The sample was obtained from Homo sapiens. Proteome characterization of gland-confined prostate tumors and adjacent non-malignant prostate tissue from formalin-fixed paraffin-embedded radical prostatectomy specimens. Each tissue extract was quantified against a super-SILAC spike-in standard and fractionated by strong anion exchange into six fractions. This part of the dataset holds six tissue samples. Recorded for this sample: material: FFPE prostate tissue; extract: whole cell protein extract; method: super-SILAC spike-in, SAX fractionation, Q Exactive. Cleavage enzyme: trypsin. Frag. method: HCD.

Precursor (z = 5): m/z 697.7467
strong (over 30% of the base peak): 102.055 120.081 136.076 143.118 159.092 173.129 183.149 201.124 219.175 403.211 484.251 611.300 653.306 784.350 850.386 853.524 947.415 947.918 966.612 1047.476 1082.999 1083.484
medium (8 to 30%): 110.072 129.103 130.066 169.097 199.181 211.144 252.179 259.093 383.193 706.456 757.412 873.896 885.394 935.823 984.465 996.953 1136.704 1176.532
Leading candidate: SLLPALEAEPLWATVFGSQSHHEVTMSYPMR (very likely)
Mods: none
Formula: C157H238N40O46S2
Error: +0.5 ppm
Explained intensity: 67%
Bond coverage: 11 of 30
Organism: Homo sapiens
Ions assigned: y3 +PMR (403.211), y5 +SY (653.306), y6 +M (784.350), y7 +T (885.394), y8 +V (984.465), y15++ (873.896), y16++ +F (947.415), y17++ +V (996.953), y18++ +T (1047.476), y19++ +A (1082.999), b2 +SL (201.124), a2 (173.129), PA internal (169.097), LP-CO internal (183.149), LP internal (211.144), PALEAE internal (611.300), immonium E (102.055), immonium H (110.072), immonium F (120.081), immonium Y (136.076), immonium W (159.092), y16++ M+1 (947.918)